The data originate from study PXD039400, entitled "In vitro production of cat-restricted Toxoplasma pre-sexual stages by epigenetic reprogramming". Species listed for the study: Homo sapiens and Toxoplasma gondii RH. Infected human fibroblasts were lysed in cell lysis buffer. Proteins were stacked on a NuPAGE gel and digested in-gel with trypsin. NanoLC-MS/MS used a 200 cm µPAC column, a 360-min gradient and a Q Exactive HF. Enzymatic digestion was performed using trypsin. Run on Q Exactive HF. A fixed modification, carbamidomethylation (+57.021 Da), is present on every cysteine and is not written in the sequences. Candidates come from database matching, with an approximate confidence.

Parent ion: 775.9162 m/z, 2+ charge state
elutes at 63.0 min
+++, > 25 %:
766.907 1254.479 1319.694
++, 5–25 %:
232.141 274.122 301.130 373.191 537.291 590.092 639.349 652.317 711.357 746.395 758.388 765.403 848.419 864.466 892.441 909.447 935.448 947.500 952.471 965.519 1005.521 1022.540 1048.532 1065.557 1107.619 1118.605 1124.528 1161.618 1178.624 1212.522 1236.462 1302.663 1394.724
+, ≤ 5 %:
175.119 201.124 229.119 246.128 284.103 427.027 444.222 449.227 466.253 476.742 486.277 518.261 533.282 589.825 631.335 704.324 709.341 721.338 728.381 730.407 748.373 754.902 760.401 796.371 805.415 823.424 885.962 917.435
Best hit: CLVLLSHAGRPDGR (high, 99%)
PTMs: only the fixed ones | Calculated mass: 1549.8147 Da | Backbone bonds with an ion: 8 of 13 | Source protein: Phosphoglycerate kinase (BN1205_009660, B9QI15) | Position in protein: 58-71 | Species: Toxoplasma gondii | Measured neutral mass: 1549.818 Da
Assignments:
ion	m/z
y1	175.119
y2	232.141
y4	444.222
y7	728.381
y9	952.471
y9++	476.742
y10	1065.557
y10++	533.282
y11++	589.825
b2	274.122
b3	373.191
b4	486.277
b10	1107.619
b12	1319.694
y7-NH3	711.357
y8-NH3	848.419
y9-NH3	935.448
y10-NH3	1048.532
y11-NH3	1161.618
b12-NH3	1302.663
a2	246.128
prec-H2O++	766.907
int LS	201.124